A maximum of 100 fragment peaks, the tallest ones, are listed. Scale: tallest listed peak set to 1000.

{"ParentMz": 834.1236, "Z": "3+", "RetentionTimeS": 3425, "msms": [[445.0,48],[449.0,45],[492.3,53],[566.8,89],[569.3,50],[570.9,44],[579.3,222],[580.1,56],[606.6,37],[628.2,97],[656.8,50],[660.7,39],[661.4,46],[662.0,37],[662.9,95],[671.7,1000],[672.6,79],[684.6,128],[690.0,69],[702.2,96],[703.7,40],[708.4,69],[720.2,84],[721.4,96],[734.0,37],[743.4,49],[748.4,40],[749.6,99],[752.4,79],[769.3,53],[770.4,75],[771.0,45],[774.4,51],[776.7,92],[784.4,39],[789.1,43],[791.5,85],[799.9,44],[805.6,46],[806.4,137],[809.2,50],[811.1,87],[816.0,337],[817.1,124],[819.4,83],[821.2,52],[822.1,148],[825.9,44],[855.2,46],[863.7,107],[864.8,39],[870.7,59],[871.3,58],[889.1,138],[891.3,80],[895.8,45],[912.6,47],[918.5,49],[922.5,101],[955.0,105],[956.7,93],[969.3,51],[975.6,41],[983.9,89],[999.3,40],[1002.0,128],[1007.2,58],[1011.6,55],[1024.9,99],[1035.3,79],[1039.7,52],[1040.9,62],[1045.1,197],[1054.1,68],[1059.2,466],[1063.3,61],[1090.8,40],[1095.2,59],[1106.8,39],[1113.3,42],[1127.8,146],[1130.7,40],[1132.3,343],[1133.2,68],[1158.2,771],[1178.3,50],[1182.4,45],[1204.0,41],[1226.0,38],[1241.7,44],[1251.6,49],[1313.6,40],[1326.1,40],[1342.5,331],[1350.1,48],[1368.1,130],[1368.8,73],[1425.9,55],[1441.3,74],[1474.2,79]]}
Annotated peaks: 579.3 y5; 809.2 y7; 1035.3 y9; 1132.3 y10; 566.8 y10^2+; 1342.5 y12; 671.7 y12^2+; 721.4 y13^2+; 749.6 y14^2+; 806.4 y15^2+; 863.7 y16^2+; 889.1 b8; 1059.2 b10; 1158.2 b11; 628.2 b12^2+; 684.6 b13^2+; 1127.8 b21^2+; 580.1 y5 M+1; 1133.2 y10 M+1
Potential peptides: {"WTSQSALDLGVPLPLITESVFAR": "very high"}
Formula: C115H182N28O34 | Calculated mass: 2499.3373 Da | Mass error: +4.7 ppm | Matched intensity: 45% | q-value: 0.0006 | Protein: 6-phosphogluconate dehydrogenase, decarboxylating (C8U37_10721, A0A2T5ILF1) | Location: 266-288 | Protein's organism: Trichococcus patagoniensis | Observed mass: 2499.349 Da | Residues whose order the peaks leave open: W1-L7, T17-E18, S19-F21, A22-R23

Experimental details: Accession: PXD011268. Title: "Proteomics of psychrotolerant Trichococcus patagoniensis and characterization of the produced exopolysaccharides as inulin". The sample was taken from Trichococcus patagoniensis. Sample details: strain: DSM 18806T; material: cells; treatment: growth at 0 °C; extract: French press lysate, in-gel tryptic digest; fraction: gel slice c. The digest was prepared with trypsin. Instrument used: LTQ Orbitrap. Fragmentation used: CID. Fragment masses are of low resolution, good to about 0.5 m/z.